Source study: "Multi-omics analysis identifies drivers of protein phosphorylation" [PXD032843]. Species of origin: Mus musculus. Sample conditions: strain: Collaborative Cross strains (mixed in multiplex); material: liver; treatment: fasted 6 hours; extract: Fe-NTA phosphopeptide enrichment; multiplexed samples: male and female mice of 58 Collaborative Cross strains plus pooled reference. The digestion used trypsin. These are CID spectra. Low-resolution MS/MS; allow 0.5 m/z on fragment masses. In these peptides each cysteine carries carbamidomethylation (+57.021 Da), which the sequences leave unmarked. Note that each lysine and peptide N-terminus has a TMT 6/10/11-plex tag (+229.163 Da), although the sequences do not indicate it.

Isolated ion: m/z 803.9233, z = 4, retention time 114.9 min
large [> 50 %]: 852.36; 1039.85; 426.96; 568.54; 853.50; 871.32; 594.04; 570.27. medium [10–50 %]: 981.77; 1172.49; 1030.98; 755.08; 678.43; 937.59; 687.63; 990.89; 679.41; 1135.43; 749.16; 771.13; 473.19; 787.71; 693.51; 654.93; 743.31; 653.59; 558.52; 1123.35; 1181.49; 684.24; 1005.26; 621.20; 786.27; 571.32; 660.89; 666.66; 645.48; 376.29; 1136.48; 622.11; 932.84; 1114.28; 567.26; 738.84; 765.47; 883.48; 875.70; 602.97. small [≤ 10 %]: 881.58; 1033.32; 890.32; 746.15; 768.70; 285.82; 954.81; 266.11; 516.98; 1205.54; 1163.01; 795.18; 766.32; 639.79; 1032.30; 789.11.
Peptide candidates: {"YDIPATAATATS[Phospho]PTPNPVPSVPANPPK": 0.70, "YDIPATAATATSPT[Phospho]PNPVPSVPANPPK": 0.20, "YDIPATAATAT[Phospho]SPTPNPVPSVPANPPK": 0.05}
These differ only in where the modification sits.
Species: Mus musculus | Neutral mass: 3211.664 Da
Peak assignments for the leading candidate: 852.36 [y6+] | 1039.85 [b18++] | 853.50 [y6+ isotope] | 871.32 [y15++] | 570.27 [y3+] | 1135.43 [y9+] | 473.19 [y2+] | 1181.49 [b21++] | 684.24 [y4+] | 621.20 [b3+] | 571.32 [y3+ isotope] | 376.29 [y1+] | 1136.48 [y9+ isotope] | 890.32 [b6+]